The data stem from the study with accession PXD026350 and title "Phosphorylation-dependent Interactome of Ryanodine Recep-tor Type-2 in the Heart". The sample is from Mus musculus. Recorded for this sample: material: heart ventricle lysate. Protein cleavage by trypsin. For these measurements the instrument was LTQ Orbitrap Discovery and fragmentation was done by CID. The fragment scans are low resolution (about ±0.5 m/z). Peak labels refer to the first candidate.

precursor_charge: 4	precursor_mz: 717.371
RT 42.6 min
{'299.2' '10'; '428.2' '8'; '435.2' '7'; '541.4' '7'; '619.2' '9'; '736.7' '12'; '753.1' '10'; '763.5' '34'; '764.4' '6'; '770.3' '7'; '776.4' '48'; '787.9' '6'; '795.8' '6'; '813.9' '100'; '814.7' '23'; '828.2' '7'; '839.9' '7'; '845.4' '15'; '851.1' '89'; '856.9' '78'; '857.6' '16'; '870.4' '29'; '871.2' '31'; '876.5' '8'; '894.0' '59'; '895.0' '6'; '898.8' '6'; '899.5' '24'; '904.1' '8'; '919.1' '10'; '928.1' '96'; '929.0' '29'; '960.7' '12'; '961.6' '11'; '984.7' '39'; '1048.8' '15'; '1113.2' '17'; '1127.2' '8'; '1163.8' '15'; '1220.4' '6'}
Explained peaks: b2 = 299.2 | b3 = 428.2 | b4 = 541.4 | y15 3+ = 619.2 | y12 2+ = 763.5 | y19 3+ = 776.4 | y13 2+ or y20 3+ = 813.9 | y21 3+ = 856.9 | y14 2+ = 870.4 | b7 or y7-NH3 = 899.5 | y15-H2O 2+ = 919.1 | y15 2+ = 928.1 | y16 2+ = 984.7 | y17 2+ = 1048.8 | y18 2+ = 1113.2 | y19 2+ = 1163.8 | y20 2+ = 1220.4
Top candidate: (+57.02)-IQEITEQLDITTSEYEKEKLNER
Estimated probability: 65%
Other contenders: something else (confidence 35%)
Neutral mass: 2865.455 Da